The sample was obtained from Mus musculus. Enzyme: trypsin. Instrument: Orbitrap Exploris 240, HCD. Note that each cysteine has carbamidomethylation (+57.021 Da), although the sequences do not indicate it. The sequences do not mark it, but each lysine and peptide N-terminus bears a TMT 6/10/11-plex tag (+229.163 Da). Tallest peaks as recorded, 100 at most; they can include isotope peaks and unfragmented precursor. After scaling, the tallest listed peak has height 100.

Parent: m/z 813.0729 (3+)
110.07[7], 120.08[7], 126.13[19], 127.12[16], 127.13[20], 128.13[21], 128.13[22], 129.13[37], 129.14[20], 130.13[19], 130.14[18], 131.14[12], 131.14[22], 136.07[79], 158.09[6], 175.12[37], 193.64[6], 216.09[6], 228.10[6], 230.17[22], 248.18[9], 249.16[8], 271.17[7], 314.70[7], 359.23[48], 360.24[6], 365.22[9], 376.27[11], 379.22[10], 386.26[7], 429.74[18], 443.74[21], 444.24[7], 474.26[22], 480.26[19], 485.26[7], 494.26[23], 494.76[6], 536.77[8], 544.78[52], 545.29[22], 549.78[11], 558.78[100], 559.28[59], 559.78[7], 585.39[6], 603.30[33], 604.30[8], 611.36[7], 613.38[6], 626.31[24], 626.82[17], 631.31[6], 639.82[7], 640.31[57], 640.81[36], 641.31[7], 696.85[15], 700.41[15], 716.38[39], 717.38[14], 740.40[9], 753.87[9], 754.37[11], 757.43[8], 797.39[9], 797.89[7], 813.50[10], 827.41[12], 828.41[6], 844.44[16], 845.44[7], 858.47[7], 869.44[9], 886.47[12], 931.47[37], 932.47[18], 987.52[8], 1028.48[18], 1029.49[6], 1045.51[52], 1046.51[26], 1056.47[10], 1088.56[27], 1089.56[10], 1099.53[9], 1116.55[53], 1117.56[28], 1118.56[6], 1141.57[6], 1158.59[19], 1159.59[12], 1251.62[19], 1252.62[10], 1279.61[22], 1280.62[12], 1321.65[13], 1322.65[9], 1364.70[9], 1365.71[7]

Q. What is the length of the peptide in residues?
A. It contains 18 residues.

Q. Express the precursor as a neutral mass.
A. 2436.197 Da, i.e. (m/z − 1.00728) × 3.

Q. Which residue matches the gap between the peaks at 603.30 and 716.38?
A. Observed 113.08, residue mass 113.08, matched to leucine or isoleucine (L/I).

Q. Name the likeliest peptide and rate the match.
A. RLEEETEYLNSQLEDAIR, almost certain, 99%

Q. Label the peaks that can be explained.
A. 126.13: reporter ion | 127.12: reporter ion | 127.13: reporter ion | 128.13: reporter ion | 128.13: reporter ion | 129.13: reporter ion | 129.14: reporter ion | 130.13: reporter ion | 130.14: reporter ion | 131.14: reporter ion | 131.14: reporter ion | 136.07: imm Y | 158.09: y1-NH3 | 175.12: y1 | 193.64: b1^2 | 216.09: internal SQ | 230.17: whole tag | 271.17: y2-NH3 | 314.70: b3^2 | 359.23: y3 | 360.24: y3 M+1 | 379.22: b4^2 | 386.26: b1 | 443.74: b5^2 | 444.24: b5^2 M+1 | 474.26: y4 | 485.26: b6-H2O^2 | 494.26: b6^2 | 494.76: b6^2 M+1 | 549.78: b7-H2O^2 | 558.78: b7^2 | 559.28: b7^2 M+1 | 559.78: b7^2 M+2 | 603.30: y5 | 604.30: y5 M+1 | 611.36: b3-NH3 | 631.31: b8-H2O^2 | 640.31: b8^2 | 640.81: b8^2 M+1 | 641.31: b8^2 M+2 | 696.85: b9^2 | 716.38: y6 | 717.38: y6 M+1 | 740.40: b4-NH3 | 753.87: b10^2 | 754.37: b10^2 M+1 | 757.43: b4 | 797.39: b11^2 | 797.89: b11^2 M+1 | 827.41: y7-NH3 | 828.41: y7-NH3 M+1 | 844.44: y7 | 845.44: y7 M+1 | 858.47: a5 | 869.44: b5-NH3 | 886.47: b5 | 931.47: y8 | 932.47: y8 M+1 | 987.52: b6 | 1028.48: y9-NH3 | 1029.49: y9-NH3 M+1 | 1045.51: y9 | 1046.51: y9 M+1 | 1088.56: a7 | 1089.56: a7 M+1 | 1099.53: b7-NH3 | 1116.55: b7 | 1117.56: b7 M+1 | 1118.56: b7 M+2 | 1141.57: y10-NH3 | 1158.59: y10 | 1159.59: y10 M+1 | 1251.62: a8 | 1252.62: a8 M+1 | 1279.61: b8 | 1280.62: b8 M+1 | 1321.65: y11 | 1322.65: y11 M+1

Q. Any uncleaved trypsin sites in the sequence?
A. The number of missed sites is 1: after R1.

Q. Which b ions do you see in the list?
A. b1, b3, b4, b5, b6, b7, b8, b9, b10 and b11.